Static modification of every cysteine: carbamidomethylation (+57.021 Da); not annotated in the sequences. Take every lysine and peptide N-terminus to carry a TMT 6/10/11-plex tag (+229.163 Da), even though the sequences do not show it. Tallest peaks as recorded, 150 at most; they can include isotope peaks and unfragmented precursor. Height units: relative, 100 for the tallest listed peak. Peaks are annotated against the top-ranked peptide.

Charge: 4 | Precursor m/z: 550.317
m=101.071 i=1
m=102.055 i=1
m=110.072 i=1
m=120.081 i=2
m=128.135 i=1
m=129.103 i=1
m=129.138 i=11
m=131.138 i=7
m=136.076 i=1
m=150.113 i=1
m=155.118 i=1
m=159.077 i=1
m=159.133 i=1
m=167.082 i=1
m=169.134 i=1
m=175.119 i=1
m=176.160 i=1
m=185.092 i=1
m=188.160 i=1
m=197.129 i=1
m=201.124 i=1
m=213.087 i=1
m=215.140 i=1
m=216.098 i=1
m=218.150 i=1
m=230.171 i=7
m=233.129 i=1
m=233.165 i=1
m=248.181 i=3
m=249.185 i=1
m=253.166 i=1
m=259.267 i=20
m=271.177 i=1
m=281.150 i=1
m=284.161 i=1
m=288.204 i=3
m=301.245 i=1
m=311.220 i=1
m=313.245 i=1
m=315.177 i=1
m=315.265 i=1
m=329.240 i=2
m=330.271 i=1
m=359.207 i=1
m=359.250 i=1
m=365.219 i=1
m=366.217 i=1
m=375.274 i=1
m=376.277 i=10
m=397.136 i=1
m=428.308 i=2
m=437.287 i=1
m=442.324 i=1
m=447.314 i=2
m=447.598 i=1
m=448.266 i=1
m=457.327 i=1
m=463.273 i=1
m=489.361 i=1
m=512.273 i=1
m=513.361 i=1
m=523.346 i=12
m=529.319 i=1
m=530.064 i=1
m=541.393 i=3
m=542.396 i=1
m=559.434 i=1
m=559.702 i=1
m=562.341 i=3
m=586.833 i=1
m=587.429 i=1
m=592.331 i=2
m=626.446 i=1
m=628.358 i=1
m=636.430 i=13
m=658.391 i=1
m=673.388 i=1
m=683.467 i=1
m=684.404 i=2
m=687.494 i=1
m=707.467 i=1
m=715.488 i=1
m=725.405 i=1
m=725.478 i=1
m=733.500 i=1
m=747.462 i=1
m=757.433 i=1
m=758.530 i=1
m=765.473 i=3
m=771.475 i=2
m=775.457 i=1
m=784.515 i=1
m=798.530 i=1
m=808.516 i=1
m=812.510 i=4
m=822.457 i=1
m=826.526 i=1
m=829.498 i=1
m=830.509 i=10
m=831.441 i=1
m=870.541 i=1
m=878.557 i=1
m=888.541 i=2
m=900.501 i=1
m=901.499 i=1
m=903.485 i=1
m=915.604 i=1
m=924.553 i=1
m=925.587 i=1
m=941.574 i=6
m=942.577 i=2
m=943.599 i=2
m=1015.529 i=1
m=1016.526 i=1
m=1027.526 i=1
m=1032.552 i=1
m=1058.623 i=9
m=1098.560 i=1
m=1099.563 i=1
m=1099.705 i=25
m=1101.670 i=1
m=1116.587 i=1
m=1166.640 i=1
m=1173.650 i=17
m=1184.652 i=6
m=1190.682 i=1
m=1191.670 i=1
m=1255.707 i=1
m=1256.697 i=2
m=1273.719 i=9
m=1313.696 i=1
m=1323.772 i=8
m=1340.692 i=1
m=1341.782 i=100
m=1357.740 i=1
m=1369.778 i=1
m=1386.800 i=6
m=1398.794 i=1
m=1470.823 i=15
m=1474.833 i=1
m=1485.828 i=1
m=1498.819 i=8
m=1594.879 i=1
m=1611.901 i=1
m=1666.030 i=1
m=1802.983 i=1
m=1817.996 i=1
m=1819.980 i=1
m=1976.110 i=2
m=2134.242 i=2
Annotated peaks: 376.277 is y(1); 523.346 is y(2); 636.430 is y(3); 765.473 is y(4); 878.557 is y(5); 587.429 is b(1); 715.488 is b(2); 830.509 is b(3); 943.599 is b(4); 1058.623 is b(5); 1173.650 is b(6); 359.250 is y(1)-NH3; 747.462 is y(4)-H2O; 812.510 is b(3)-H2O; 925.587 is b(4)-H2O; 1256.697 is b(7)-CH4SO; 1369.778 is b(8)-CH4SO; 1498.819 is b(9)-CH4SO; 1611.901 is b(10)-CH4SO; 559.434 is a(1); 687.494 is a(2); 915.604 is a(4); 101.071 is immonium Q; 102.055 is immonium E; 120.081 is immonium F; 230.171 is cleaved tag; 128.135 is tag reporter; 129.138 is tag reporter; 131.138 is tag reporter
Peptide candidates:
1) KQDIDDM[Oxidation]IELFK	99%
Modifications: oxidation on M7
Theoretical neutral mass: 2197.2273 Da
Bonds covered: 11 of 11
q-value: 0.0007
Source protein: AB hydrolase superfamily protein YisY (yisY, O06734)
Residues whose order the peaks leave open: none
Likely co-fragmented peptide: VVIPSTPYDAK, 3+, precursor 550.00. Ions: 428.308 is b(2); 447.314 is y(2); 541.393 is b(3); 562.341 is y(3); 725.405 is y(4); 725.478 is b(5); 822.457 is y(5); 826.526 is b(6)

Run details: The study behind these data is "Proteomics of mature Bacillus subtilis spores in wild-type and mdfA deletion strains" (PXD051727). Sample from Bacillus subtilis PY79. Recorded for this sample: strain: PY79; material: mature spores; extract: high pH reversed-phase peptide fraction; fraction: 5. Proteins were subjected to digestion with trypsin. The peptides were measured on Orbitrap Fusion.